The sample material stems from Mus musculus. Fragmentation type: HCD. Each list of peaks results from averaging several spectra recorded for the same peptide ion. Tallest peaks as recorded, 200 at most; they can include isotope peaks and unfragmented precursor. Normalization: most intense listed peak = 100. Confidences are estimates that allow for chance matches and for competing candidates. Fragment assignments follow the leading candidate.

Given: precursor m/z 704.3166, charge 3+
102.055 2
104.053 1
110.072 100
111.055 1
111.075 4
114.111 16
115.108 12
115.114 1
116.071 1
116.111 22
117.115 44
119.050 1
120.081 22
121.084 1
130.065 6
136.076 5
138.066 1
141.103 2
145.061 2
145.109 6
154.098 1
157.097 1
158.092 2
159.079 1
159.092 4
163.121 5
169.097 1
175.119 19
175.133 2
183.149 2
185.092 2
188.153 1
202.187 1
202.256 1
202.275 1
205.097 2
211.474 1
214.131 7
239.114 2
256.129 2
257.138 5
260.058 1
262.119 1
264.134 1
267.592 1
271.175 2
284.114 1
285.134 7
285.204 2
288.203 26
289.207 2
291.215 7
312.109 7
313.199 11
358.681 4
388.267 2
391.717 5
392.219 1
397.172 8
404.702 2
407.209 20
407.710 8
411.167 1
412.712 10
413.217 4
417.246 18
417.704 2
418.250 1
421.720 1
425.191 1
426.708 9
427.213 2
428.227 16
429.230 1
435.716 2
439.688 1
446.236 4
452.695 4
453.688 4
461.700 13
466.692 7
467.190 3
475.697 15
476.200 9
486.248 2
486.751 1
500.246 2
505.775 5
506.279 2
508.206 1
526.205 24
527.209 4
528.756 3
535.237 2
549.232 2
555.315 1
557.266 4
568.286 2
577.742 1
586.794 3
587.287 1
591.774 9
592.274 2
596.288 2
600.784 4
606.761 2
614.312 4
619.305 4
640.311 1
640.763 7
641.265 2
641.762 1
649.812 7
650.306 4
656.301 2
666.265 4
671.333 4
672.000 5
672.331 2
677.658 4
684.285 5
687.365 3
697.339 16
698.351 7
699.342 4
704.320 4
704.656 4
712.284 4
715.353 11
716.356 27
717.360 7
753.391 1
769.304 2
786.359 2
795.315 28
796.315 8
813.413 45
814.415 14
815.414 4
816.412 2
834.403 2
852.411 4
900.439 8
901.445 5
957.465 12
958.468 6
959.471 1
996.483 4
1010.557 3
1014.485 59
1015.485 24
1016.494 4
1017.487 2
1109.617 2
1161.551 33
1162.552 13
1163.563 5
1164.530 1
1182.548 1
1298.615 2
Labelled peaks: y1 at 175.12, y2 at 288.20, y3 at 417.25, y5 at 619.31, y6 at 716.36, y6(2+) at 358.68, y7 at 813.41, y7(2+) at 407.21, y8 at 900.44, y9 at 957.47, y10 at 1014.49, y11 at 1161.55, y12 at 1298.62, y12(2+) at 649.81, b1 at 312.11, b3 at 526.21, b4 at 712.28, b6(2+) at 475.70, b7(2+) at 549.23, b8(2+) at 577.74, y1-NH3 at 158.09, y2-NH3 at 271.18, y6-H2O at 698.35, y10-H2O at 996.48, b2-H3PO4 at 313.20, b3-H3PO4 at 428.23, b4-H3PO4 at 614.31, b5-H3PO4 at 715.35, b5-H2O at 795.32, b6-H3PO4 at 852.41, b6-H3PO4(2+) at 426.71, b6-H2O(2+) at 466.69, b7-H3PO4(2+) at 500.25, b8-H3PO4(2+) at 528.76, b9-H3PO4(2+) at 557.27, b10-H3PO4(2+) at 600.78, b10-H2O(2+) at 640.76, a1 at 284.11, a4 at 684.29, prec(3+) at 704.32, internal GS at 145.06, internal SP-CO at 157.10, internal SP at 185.09, internal FG at 205.10, internal TH at 239.11, internal HF-CO at 257.14, internal FGG at 262.12, internal HF at 285.13, internal PPSD at 397.17, internal WTH at 425.19, imm E at 102.06, imm H at 110.07, imm F at 120.08, imm W at 159.09, intact tag at 145.11, reporter ion at 114.11, reporter ion at 115.11, reporter ion at 115.11, reporter ion at 116.11, reporter ion at 117.12, imm H+i at 111.08, imm F+i at 121.08, y2+i at 289.21, y7(2+)+i at 407.71, y3+i at 418.25, b6-H3PO4(2+)+i at 427.21, b3-H3PO4+i at 429.23, b6-H2O(2+)+i at 467.19, b6(2+)+i at 476.20, b3+i at 527.21, b10-H2O(2+)+i at 641.27, b10-H2O(2+)+2i at 641.76, y12(2+)+i at 650.31, prec(3+)+i at 704.66, y6+i at 717.36, b5-H2O+i at 796.32, y7+i at 814.42, y7+2i at 815.41, y7+3i at 816.41, y8+i at 901.45, y9+i at 958.47, y9+2i at 959.47, y10+i at 1015.49, y10+2i at 1016.49, y10+3i at 1017.49, y11+i at 1162.55, y11+2i at 1163.56
Peptide call: [+144.1021]-S[+79.9663]VDWTHFGGSPPSDELR
How sure: very strong
Modifications: an iTRAQ 4-plex tag on the N-terminus and phosphorylation on S1
Bond coverage: 14 of 16
From protein: Hamartin (Tsc1, Q9EP53)
Residues: 670-686
Protein's organism: Mus musculus
Order not fixed by the main ion series: V2-D3, S13-D14